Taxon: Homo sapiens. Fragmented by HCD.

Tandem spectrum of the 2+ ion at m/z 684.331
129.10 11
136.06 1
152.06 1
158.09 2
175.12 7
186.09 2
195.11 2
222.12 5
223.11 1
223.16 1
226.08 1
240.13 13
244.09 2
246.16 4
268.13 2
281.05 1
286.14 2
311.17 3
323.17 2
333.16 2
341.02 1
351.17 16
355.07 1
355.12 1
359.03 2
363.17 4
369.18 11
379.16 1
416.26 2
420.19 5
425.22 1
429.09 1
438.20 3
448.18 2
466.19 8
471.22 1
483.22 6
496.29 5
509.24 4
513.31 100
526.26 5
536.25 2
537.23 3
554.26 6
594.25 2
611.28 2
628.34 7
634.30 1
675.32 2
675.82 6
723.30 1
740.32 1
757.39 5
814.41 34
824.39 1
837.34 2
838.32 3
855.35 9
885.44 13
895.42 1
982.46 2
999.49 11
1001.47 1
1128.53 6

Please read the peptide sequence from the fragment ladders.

Given a precursor m/z of 684.331 and a charge of 2+, the neutral mass equals 1366.647 Da.

The y-ion series, read from the C-terminus, with a start of 19.018 (water plus a proton):
y1 175.12: +156.10 = R
y2 246.16: +71.04 = A
y4 416.26: +170.10 = possibly A + V, or G + L/I (order not shown)
y5 513.31: +97.05 = P
y6 628.34: +115.03 = D
y7 757.39: +129.05 = E
y8 814.41: +57.02 = G
y9 885.44: +71.03 = A
y10 999.49: +114.05 = N
y11 1128.53: +129.04 = E
Last y ion to MH+: 239.12 = a gap (residues unknown)

b series (read from the N-terminus; start 1.007, a proton):
b 240.13: +239.12 = a gap (residues unknown)
b 369.18: +129.05 = E
b 483.22: +114.04 = N
b 554.26: +71.04 = A
b 611.28: +57.02 = G
b 740.32: +129.04 = E
b 855.35: +115.03 = D

These steps get as far as [gap 239.12]ENAGEDP[gap 170.10]AR, leaving the gaps open.

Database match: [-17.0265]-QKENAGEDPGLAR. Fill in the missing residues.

- [-17.0265]-QK: calculated 239.127, observed 239.12
- GL: calculated 170.106, observed 170.10
Total: 1366.648 Da calculated, 1366.647 Da from the precursor.

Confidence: high, 99%
Peak labels:
175.12,y1
246.16,y2
416.26,y4
513.31,y5
628.34,y6
757.39,y7
814.41,y8
885.44,y9
999.49,y10
1128.53,y11
240.13,b2
369.18,b3
483.22,b4
554.26,b5
611.28,b6
740.32,b7
855.35,b8
158.09,y1-NH3
496.29,y5-NH3
982.46,y10-NH3
222.12,b2-H2O
223.11,b2-NH3
351.17,b3-H2O
466.19,b4-NH3
536.25,b5-H2O
537.23,b5-NH3
594.25,b6-NH3
723.30,b7-NH3
837.34,b8-H2O
838.32,b8-NH3
526.26,a5
675.32,precursor-H2O++
675.82,precursor-NH3++
186.09,internal-NA
226.08,internal-EN-H2O
244.09,internal-EN